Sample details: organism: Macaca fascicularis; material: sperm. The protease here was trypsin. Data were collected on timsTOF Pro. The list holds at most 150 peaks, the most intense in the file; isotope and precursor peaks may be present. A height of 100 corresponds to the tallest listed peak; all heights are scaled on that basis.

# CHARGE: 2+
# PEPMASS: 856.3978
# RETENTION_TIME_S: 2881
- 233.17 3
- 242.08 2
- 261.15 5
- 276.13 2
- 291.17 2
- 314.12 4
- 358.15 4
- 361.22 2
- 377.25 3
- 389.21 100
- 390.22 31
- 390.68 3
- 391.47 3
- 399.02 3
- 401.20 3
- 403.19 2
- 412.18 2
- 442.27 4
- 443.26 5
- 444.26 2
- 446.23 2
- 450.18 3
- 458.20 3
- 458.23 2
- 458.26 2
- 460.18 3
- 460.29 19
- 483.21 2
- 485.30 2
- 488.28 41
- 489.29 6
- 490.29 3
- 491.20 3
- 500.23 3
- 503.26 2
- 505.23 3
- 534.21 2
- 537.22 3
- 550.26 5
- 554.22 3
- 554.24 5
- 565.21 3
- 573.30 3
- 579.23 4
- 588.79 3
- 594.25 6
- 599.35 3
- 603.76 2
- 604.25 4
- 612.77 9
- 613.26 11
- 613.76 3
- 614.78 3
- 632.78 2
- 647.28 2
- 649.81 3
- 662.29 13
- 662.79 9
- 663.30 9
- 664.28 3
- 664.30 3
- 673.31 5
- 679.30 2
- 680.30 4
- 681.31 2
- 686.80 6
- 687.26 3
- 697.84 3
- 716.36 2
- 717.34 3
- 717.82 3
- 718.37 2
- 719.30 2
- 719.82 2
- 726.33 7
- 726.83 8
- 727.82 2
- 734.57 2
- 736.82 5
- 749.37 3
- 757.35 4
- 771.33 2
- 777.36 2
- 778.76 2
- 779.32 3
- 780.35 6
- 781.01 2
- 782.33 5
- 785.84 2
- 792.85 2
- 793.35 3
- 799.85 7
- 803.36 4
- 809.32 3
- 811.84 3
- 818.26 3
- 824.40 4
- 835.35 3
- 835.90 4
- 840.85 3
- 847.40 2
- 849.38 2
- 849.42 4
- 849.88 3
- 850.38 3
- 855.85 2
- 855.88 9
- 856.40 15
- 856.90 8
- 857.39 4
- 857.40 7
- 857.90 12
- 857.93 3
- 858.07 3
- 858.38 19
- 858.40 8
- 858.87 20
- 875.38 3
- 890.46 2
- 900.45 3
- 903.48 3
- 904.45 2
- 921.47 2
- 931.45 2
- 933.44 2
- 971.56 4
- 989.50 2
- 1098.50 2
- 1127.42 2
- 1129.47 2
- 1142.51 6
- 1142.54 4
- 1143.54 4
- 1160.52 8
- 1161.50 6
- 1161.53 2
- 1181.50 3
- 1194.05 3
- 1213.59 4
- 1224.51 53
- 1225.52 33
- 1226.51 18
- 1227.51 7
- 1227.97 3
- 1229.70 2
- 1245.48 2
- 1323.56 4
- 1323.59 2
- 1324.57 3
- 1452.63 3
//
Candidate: IFQVPSEMTEDIM(ox)R (0.99)
Elemental formula: C73H118N18O25S2; Calculated monoisotopic mass: 1710.7957 Da; Share of listed intensity explained: 52%; Neutral mass: 1710.781 Da
Peak identities: 233.17 -> a2 | 261.15 -> b2 | 276.13 -> internal FQ | 361.22 -> a3 | 389.21 -> b3 | 390.22 -> b3 13C | 460.29 -> a4 | 488.28 -> b4 | 489.29 -> b4 13C | 490.29 -> b4 13C2 | 550.26 -> y4 | 603.76 -> y10-H2O++ | 604.25 -> y10-NH3++ | 612.77 -> y10++ | 613.26 -> y10++ 13C | 613.76 -> y10++ 13C2 | 662.29 -> y11++ | 662.79 -> y11++ 13C | 663.30 -> y11++ 13C2 | 679.30 -> y5 | 717.82 -> y12-NH3++ | 726.33 -> y12++ | 726.83 -> y12++ 13C | 780.35 -> y6 | 799.85 -> y13++ | 824.40 -> parent-CH4SO++ | 847.40 -> parent-H2O++ | 856.40 -> parent++ | 856.90 -> parent++ 13C | 857.40 -> parent++ 13C2 | 857.90 -> parent++ 13C3 | 1224.51 -> y10 | 1225.52 -> y10 13C | 1323.59 -> y11